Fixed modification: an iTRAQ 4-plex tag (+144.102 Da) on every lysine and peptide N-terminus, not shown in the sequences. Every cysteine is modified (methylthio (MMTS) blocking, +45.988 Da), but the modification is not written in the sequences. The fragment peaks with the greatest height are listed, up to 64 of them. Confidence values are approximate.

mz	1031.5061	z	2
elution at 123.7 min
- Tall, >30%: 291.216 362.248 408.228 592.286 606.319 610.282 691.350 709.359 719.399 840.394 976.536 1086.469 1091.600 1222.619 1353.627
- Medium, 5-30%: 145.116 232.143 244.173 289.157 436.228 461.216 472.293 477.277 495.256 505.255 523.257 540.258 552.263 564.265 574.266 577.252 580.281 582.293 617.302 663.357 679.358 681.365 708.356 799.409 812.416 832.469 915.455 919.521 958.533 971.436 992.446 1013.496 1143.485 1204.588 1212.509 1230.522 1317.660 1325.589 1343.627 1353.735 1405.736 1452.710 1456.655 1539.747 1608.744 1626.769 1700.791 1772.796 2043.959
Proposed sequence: SGFSSVMMDGSLLEDAK
How sure: confident
Lower-ranked matches: none in contention
PTMs: only the fixed ones
Formula: C82[13C]6H144N20[15N]2O30S2
Theoretical neutral mass: 2061.0002 Da
Error: -1.2 ppm
Cleavages seen: 16 of 16
Residues whose order the peaks leave open: none
Identified fragments: b1 = 232.143 | b2 = 289.157 | y1 = 291.216 | y2 = 362.248 | a3 = 408.228 | b3 = 436.228 | y3 = 477.277 | b4-H2O = 505.255 | b4 = 523.257 | a5 = 582.293 | b5-H2O = 592.286 | y4 = 606.319 | b5 = 610.282 | a6 = 681.365 | b6-H2O = 691.350 | b6 = 709.359 | y5 = 719.399 | y6 = 832.469 | b7 = 840.394 | y7 = 919.521 | y8-H2O = 958.533 | b8 = 971.436 | y8 = 976.536 | b9 = 1086.469 | b10 = 1143.485 | y10-H2O = 1204.588 | b11-H2O = 1212.509 | y10 = 1222.619 | b11 = 1230.522 | b12-H2O = 1325.589 | b12 = 1343.627 | y11 = 1353.627 | y12 = 1452.710 | b13 = 1456.655 | y13 = 1539.747 | y14-H2O = 1608.744 | y14 = 1626.769 | b15 = 1700.791

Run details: Material from Acidithiobacillus ferrooxidans ATCC 53993 was analysed. Experimental condition: strain: ATCC 53993; material: cells; itraq mix: control (114), adapted to 100 mM CdSO4 (115), 60 min shock in 75 mM CdSO4 (116). Digestion was done with trypsin. The instrument was TripleTOF 5600.